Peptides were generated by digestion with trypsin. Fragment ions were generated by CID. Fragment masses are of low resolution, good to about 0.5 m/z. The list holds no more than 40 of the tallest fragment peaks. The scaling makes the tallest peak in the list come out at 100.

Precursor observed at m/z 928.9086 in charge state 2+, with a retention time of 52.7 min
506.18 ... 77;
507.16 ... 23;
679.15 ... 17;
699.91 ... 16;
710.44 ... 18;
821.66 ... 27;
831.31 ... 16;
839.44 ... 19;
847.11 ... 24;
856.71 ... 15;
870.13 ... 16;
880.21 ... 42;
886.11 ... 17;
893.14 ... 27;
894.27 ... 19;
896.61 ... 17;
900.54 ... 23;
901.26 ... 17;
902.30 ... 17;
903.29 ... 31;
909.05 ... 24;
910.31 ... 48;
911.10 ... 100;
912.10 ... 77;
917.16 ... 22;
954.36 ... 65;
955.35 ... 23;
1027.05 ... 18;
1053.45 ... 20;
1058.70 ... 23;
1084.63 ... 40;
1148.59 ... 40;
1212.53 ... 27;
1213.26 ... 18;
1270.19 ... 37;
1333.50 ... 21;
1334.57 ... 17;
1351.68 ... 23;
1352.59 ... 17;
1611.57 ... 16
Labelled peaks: 506.18 y4+, 710.44 y6+, 839.44 y7+, 954.36 y8+, 1053.45 y9+, 903.29 b8+, 1611.57 b14+, 1333.50 b12-H2O+, 507.16 y4+ isotope, 955.35 y8+ isotope, 1334.57 b12-H2O+ isotope
Candidate sequences:
1) ITC[Carbamidomethyl]DENAVDEGFPYAR [90%]
Formula: C79H117N21O29S
Calculated mass: 1855.8047 Da
Explained intensity: 29%
Backbone bonds with an ion: 6 of 15
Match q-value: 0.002
Residues the ladder does not order: I1-A7, G11-F12, P13-Y14, A15-R16